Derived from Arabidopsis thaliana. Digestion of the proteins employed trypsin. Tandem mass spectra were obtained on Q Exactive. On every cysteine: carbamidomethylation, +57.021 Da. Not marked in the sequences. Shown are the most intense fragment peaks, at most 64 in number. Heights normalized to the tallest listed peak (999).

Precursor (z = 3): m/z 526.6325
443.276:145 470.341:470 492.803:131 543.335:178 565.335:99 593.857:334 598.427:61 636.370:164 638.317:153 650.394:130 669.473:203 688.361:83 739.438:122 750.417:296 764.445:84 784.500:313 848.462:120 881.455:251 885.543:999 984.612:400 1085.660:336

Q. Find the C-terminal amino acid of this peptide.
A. Lysine, i.e. K.

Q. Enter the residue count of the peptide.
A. It has 14 residues.

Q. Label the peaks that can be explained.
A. 470.34 (y4), 598.43 (y5 +K), 669.47 (y6 +A), 784.50 (y7 +D), 885.54 (y8 +T), 443.28 (y8 2+), 984.61 (y9 +V), 492.80 (y9 2+), 1085.66 (y10 +T), 543.34 (y10 2+), 593.86 (y11 2+ +T), 650.39 (y12 2+ +I)

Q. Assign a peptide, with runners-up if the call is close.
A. YDITTVTDAKPLIK
Certainty: near certain, 99%

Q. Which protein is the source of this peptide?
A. Granule-bound starch synthase 1, chloroplastic/amyloplastic (GBSS1, Q9MAQ0), residues 373 to 386; number of other genes with the same peptide: 2.

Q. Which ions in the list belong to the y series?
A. y4, y5, y6, y7, y8, y9, y10, y11 and y12.

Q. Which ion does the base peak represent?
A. m/z 885.543 is identified as y8, representing the last 8 residues (TDAKPLIK), charge 1+.

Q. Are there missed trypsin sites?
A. No missed cleavages.